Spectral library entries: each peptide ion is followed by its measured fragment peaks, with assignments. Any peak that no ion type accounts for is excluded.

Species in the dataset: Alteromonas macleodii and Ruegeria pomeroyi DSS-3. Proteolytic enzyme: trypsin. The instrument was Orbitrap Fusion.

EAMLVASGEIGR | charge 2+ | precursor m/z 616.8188
- productMz: 158.092 | ab: 3 | assignment: y1-NH3
- productMz: 171.112 | ab: 2 | assignment: internal VA
- productMz: 173.092 | ab: 14 | assignment: a2
- productMz: 175.119 | ab: 11 | assignment: y1
- productMz: 183.076 | ab: 8 | assignment: b2-H2O
- productMz: 185.165 | ab: 4 | assignment: internal LV-CO
- productMz: 187.071 | ab: 2 | assignment: internal GE
- productMz: 201.087 | ab: 46 | assignment: b2
- productMz: 203.084 | ab: 3 | assignment: internal AM
- productMz: 213.160 | ab: 4 | assignment: internal LV
- productMz: 215.114 | ab: 2 | assignment: y2-NH3
- productMz: 216.098 | ab: 4 | assignment: internal ASG
- productMz: 217.136 | ab: 11 | assignment: internal ML-CO
- productMz: 232.140 | ab: 5 | assignment: y2
- productMz: 243.132 | ab: 2 | assignment: internal EI
- productMz: 245.131 | ab: 10 | assignment: internal ML
- productMz: 274.103 | ab: 4 | assignment: internal SGE
- productMz: 300.155 | ab: 5 | assignment: internal GEI
- productMz: 304.132 | ab: 2 | assignment: a3
- productMz: 314.116 | ab: 20 | assignment: b3-H2O
- productMz: 316.169 | ab: 4 | assignment: internal AML
- productMz: 328.198 | ab: 3 | assignment: y3-NH3
- productMz: 332.127 | ab: 36 | assignment: b3
- productMz: 344.199 | ab: 3 | assignment: internal MLV
- productMz: 345.140 | ab: 3 | assignment: internal ASGE
- productMz: 345.225 | ab: 12 | assignment: y3
- productMz: 387.188 | ab: 2 | assignment: internal SGEI
- productMz: 415.237 | ab: 2 | assignment: internal AMLV
- productMz: 417.218 | ab: 10 | assignment: a4
- productMz: 427.200 | ab: 11 | assignment: b4-H2O
- productMz: 445.211 | ab: 9 | assignment: b4
- productMz: 474.268 | ab: 2 | assignment: y4
- productMz: 526.271 | ab: 3 | assignment: b5-H2O
- productMz: 531.288 | ab: 17 | assignment: y5
- productMz: 544.282 | ab: 2 | assignment: b5
- productMz: 671.345 | ab: 4 | assignment: y7-H2O
- productMz: 689.356 | ab: 100 | assignment: y7
- productMz: 702.351 | ab: 3 | assignment: b7
- productMz: 770.419 | ab: 2 | assignment: y8-H2O
- productMz: 788.425 | ab: 71 | assignment: y8
- productMz: 901.509 | ab: 28 | assignment: y9
- productMz: 1032.550 | ab: 9 | assignment: y10
Probability: 99%

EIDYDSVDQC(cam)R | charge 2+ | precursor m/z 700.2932
- productMz: 158.093 | ab: 6 | assignment: y1-NH3
- productMz: 175.119 | ab: 31 | assignment: y1
- productMz: 215.139 | ab: 100 | assignment: a2
- productMz: 225.123 | ab: 34 | assignment: b2-H2O
- productMz: 229.118 | ab: 4 | assignment: internal ID
- productMz: 243.134 | ab: 10 | assignment: b2
- productMz: 251.103 | ab: 34 | assignment: internal DY-CO
- productMz: 279.098 | ab: 18 | assignment: internal DY
- productMz: 318.123 | ab: 9 | assignment: y2-NH3
- productMz: 335.149 | ab: 12 | assignment: y2
- productMz: 340.150 | ab: 34 | assignment: b3-H2O
- productMz: 358.161 | ab: 7 | assignment: b3
- productMz: 394.125 | ab: 13 | assignment: internal DYD
- productMz: 446.181 | ab: 9 | assignment: y3-NH3
- productMz: 463.208 | ab: 59 | assignment: y3
- productMz: 561.209 | ab: 6 | assignment: y4-NH3
- productMz: 578.235 | ab: 44 | assignment: y4
- productMz: 677.302 | ab: 23 | assignment: y5
- productMz: 747.312 | ab: 5 | assignment: y6-NH3
- productMz: 764.333 | ab: 74 | assignment: y6
- productMz: 879.360 | ab: 67 | assignment: y7
- productMz: 1042.424 | ab: 32 | assignment: y8
- productMz: 1157.452 | ab: 62 | assignment: y9
Probability: 99%

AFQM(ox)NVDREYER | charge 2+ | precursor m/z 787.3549
- productMz: 158.093 | ab: 4 | assignment: y1-NH3
- productMz: 175.119 | ab: 22 | assignment: y1
- productMz: 191.119 | ab: 4 | assignment: a2
- productMz: 219.113 | ab: 2 | assignment: b2
- productMz: 347.172 | ab: 2 | assignment: b3
- productMz: 467.229 | ab: 5 | assignment: y3
- productMz: 540.761 | ab: 1 | assignment: y8++
- productMz: 578.263 | ab: 1 | assignment: y4-H2O
- productMz: 734.372 | ab: 1 | assignment: y5-H2O
- productMz: 735.344 | ab: 3 | assignment: y5-NH3
- productMz: 752.375 | ab: 5 | assignment: y5
- productMz: 755.356 | ab: 100 | assignment: precursor-CH4SO++
- productMz: 778.370 | ab: 2 | assignment: precursor-H2O++
- productMz: 778.855 | ab: 4 | assignment: precursor-NH3++
- productMz: 1063.491 | ab: 2 | assignment: y8-NH3
- productMz: 1335.609 | ab: 5 | assignment: b11-CH4SO
Probability: 99%

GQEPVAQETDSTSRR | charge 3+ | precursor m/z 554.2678
- productMz: 158.093 | ab: 3 | assignment: a2
- productMz: 169.061 | ab: 30 | assignment: b2-NH3
- productMz: 169.134 | ab: 14 | assignment: internal PV-CO
- productMz: 175.119 | ab: 12 | assignment: y1
- productMz: 186.087 | ab: 44 | assignment: b2
- productMz: 197.129 | ab: 8 | assignment: internal PV
- productMz: 199.108 | ab: 2 | assignment: internal EP-CO
- productMz: 200.103 | ab: 3 | assignment: internal AQ
- productMz: 209.092 | ab: 3 | assignment: internal EP-H2O
- productMz: 227.102 | ab: 3 | assignment: internal EP
- productMz: 240.097 | ab: 2 | assignment: internal QE-H2O
- productMz: 258.108 | ab: 3 | assignment: internal QE
- productMz: 268.166 | ab: 4 | assignment: internal PVA
- productMz: 298.103 | ab: 8 | assignment: b3-NH3
- productMz: 303.670 | ab: 6 | assignment: y5++
- productMz: 315.130 | ab: 8 | assignment: b3
- productMz: 329.147 | ab: 2 | assignment: internal AQE
- productMz: 396.224 | ab: 2 | assignment: internal PVAQ
- productMz: 411.708 | ab: 4 | assignment: y7++
- productMz: 449.561 | ab: 9 | assignment: y12+++
- productMz: 476.229 | ab: 5 | assignment: y8++
- productMz: 525.269 | ab: 2 | assignment: internal PVAQE
- productMz: 531.748 | ab: 5 | assignment: y9-NH3++
- productMz: 540.258 | ab: 8 | assignment: y9++
- productMz: 575.776 | ab: 33 | assignment: y10++
- productMz: 589.307 | ab: 3 | assignment: y5-NH3
- productMz: 606.333 | ab: 13 | assignment: y5
- productMz: 625.310 | ab: 15 | assignment: y11++
- productMz: 664.832 | ab: 6 | assignment: y12-H2O++
- productMz: 665.327 | ab: 10 | assignment: y12-NH3++
- productMz: 673.837 | ab: 100 | assignment: y12++
- productMz: 729.352 | ab: 15 | assignment: y13-H2O++
- productMz: 729.855 | ab: 15 | assignment: y13-H2O++ 13C
- productMz: 738.358 | ab: 27 | assignment: y13++
- productMz: 805.385 | ab: 3 | assignment: y7-NH3
- productMz: 934.422 | ab: 3 | assignment: y8-NH3
- productMz: 1062.483 | ab: 2 | assignment: y9-NH3
- productMz: 1133.523 | ab: 4 | assignment: y10-NH3
- productMz: 1150.553 | ab: 2 | assignment: y10
Probability: 99%

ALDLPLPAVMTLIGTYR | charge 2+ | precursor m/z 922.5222
- productMz: 157.133 | ab: 21 | assignment: a2
- productMz: 169.097 | ab: 13 | assignment: internal PA
- productMz: 175.119 | ab: 10 | assignment: y1
- productMz: 183.149 | ab: 21 | assignment: internal LP-CO
- productMz: 185.128 | ab: 29 | assignment: b2
- productMz: 201.123 | ab: 9 | assignment: internal LD-CO
- productMz: 211.143 | ab: 15 | assignment: internal LP
- productMz: 229.119 | ab: 10 | assignment: internal LD
- productMz: 268.165 | ab: 14 | assignment: internal PAV
- productMz: 282.182 | ab: 4 | assignment: internal LPA
- productMz: 300.155 | ab: 100 | assignment: b3
- productMz: 326.171 | ab: 2 | assignment: internal DLP
- productMz: 385.245 | ab: 12 | assignment: a4
- productMz: 413.238 | ab: 4 | assignment: b4
- productMz: 496.252 | ab: 10 | assignment: y4
- productMz: 510.293 | ab: 15 | assignment: b5
- productMz: 609.334 | ab: 12 | assignment: y5
- productMz: 611.334 | ab: 9 | assignment: y11++
- productMz: 722.419 | ab: 4 | assignment: y6
- productMz: 823.473 | ab: 7 | assignment: y7
- productMz: 954.507 | ab: 19 | assignment: y8
- productMz: 1053.567 | ab: 9 | assignment: y9
- productMz: 1124.605 | ab: 8 | assignment: y10
- productMz: 1221.663 | ab: 91 | assignment: y11
- productMz: 1334.746 | ab: 7 | assignment: y12
- productMz: 1335.760 | ab: 10 | assignment: y12 13C
- productMz: 1431.801 | ab: 72 | assignment: y13
Probability: 99%

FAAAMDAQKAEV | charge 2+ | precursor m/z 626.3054
- productMz: 173.092 | ab: 4 | assignment: internal AE-CO
- productMz: 187.071 | ab: 5 | assignment: internal DA
- productMz: 191.118 | ab: 67 | assignment: a2
- productMz: 200.103 | ab: 6 | assignment: internal AQ
- productMz: 200.139 | ab: 17 | assignment: internal KA
- productMz: 201.087 | ab: 7 | assignment: internal AE
- productMz: 214.118 | ab: 9 | assignment: internal AAA
- productMz: 219.113 | ab: 100 | assignment: b2
- productMz: 229.118 | ab: 16 | assignment: y2-H2O
- productMz: 247.075 | ab: 10 | assignment: internal MD
- productMz: 257.160 | ab: 8 | assignment: internal QK
- productMz: 290.150 | ab: 61 | assignment: b3
- productMz: 311.171 | ab: 6 | assignment: internal KAE-H2O
- productMz: 315.129 | ab: 10 | assignment: internal DAQ
- productMz: 318.111 | ab: 13 | assignment: internal AMD
- productMz: 328.198 | ab: 5 | assignment: internal AQK
- productMz: 329.181 | ab: 4 | assignment: internal KAE
- productMz: 333.192 | ab: 8 | assignment: a4
- productMz: 361.187 | ab: 12 | assignment: b4
- productMz: 389.148 | ab: 9 | assignment: internal AAMD
- productMz: 446.170 | ab: 8 | assignment: internal MDAQ
- productMz: 446.261 | ab: 22 | assignment: y4
- productMz: 574.320 | ab: 4 | assignment: y5
- productMz: 645.355 | ab: 5 | assignment: y6
- productMz: 760.382 | ab: 14 | assignment: y7
- productMz: 891.423 | ab: 11 | assignment: y8
- productMz: 962.461 | ab: 7 | assignment: y9
- productMz: 987.465 | ab: 4 | assignment: b10-H2O
- productMz: 1005.480 | ab: 4 | assignment: b10
- productMz: 1033.498 | ab: 9 | assignment: y10
Probability: 99%